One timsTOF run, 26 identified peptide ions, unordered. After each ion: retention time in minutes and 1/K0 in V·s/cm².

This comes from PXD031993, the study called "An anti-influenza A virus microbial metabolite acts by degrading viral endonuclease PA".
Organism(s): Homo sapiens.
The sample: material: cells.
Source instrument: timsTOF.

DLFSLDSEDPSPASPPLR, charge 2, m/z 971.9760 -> 1/K0 1.137, RT 67.4 min
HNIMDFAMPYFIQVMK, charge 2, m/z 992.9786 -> 1/K0 1.179, RT 87.0 min
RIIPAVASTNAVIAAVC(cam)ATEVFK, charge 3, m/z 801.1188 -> 1/K0 0.951, RT 80.5 min
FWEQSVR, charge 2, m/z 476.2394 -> 1/K0 0.843, RT 25.3 min
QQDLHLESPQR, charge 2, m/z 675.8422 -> 1/K0 0.973, RT 15.4 min
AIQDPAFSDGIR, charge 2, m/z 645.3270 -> 1/K0 0.950, RT 37.1 min
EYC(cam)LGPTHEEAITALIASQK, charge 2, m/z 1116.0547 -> 1/K0 1.258, RT 58.5 min
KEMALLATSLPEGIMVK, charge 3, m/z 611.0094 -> 1/K0 0.919, RT 66.1 min
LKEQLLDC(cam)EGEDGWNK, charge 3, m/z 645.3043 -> 1/K0 0.880, RT 35.4 min
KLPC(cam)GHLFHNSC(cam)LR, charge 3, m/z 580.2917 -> 1/K0 0.877, RT 18.5 min
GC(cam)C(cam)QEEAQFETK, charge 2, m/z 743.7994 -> 1/K0 0.991, RT 13.8 min
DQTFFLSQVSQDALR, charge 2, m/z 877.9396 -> 1/K0 1.122, RT 71.9 min
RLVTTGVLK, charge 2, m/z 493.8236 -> 1/K0 0.869, RT 19.2 min
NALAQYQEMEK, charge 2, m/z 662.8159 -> 1/K0 0.960, RT 27.9 min
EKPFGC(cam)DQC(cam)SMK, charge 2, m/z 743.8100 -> 1/K0 1.010, RT 12.0 min
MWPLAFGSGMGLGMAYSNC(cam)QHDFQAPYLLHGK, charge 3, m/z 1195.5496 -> 1/K0 1.341, RT 80.6 min
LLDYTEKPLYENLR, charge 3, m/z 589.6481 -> 1/K0 0.870, RT 48.0 min
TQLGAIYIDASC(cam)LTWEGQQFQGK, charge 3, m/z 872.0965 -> 1/K0 1.062, RT 77.8 min
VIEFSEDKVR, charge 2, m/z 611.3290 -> 1/K0 0.972, RT 23.7 min
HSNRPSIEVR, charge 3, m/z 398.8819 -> 1/K0 0.785, RT 7.8 min
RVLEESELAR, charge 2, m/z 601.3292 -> 1/K0 0.947, RT 15.9 min
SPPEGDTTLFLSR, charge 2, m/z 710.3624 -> 1/K0 0.992, RT 46.1 min
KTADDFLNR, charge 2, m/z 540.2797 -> 1/K0 0.889, RT 18.1 min
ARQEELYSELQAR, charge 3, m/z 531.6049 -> 1/K0 0.835, RT 28.4 min
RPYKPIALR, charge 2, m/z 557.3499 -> 1/K0 0.900, RT 11.6 min
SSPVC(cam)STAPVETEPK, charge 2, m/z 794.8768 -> 1/K0 1.019, RT 19.7 min